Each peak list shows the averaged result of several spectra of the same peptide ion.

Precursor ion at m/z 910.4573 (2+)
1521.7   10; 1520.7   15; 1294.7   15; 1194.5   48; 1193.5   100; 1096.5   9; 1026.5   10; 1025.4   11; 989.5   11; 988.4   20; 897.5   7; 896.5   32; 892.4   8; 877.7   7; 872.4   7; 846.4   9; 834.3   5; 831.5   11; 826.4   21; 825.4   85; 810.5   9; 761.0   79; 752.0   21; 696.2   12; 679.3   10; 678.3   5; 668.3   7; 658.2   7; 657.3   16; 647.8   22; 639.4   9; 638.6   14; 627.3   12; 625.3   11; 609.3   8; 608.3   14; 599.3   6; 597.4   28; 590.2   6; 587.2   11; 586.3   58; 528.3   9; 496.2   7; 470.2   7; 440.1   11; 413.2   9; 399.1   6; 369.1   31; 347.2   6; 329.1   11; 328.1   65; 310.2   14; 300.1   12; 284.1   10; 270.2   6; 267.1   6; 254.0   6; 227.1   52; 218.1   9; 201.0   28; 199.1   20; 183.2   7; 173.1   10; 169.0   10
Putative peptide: EAVPETPAEAPAAPAAEAK
ID confidence: very strong
Calculated mass: 1818.9000 Da | Bonds covered: 13 of 18
Identified fragments:
218.1 y2
347.2 y3
586.3 y6
657.3 y7
825.4 y9
413.2 y9^2+
896.5 y10
1025.4 y11
1096.5 y12
1193.5 y13
597.4 y13^2+
1294.7 y14
647.8 y14^2+
1520.7 y16
761.0 y16^2+
810.5 y17^2+
846.4 y18^2+
201.0 b2
300.1 b3
627.3 b6
752.0 y16-H2O^2+
183.2 b2-H2O
173.1 a2
599.3 a6
587.2 y6 isotope
658.2 y7 isotope
826.4 y9 isotope
897.5 y10 isotope
1194.5 y13 isotope
1521.7 y16 isotope

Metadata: The sample was obtained from Zea mays. For these spectra the fragmentation method was HCD. Fragment masses are of low resolution, good to about 0.5 m/z.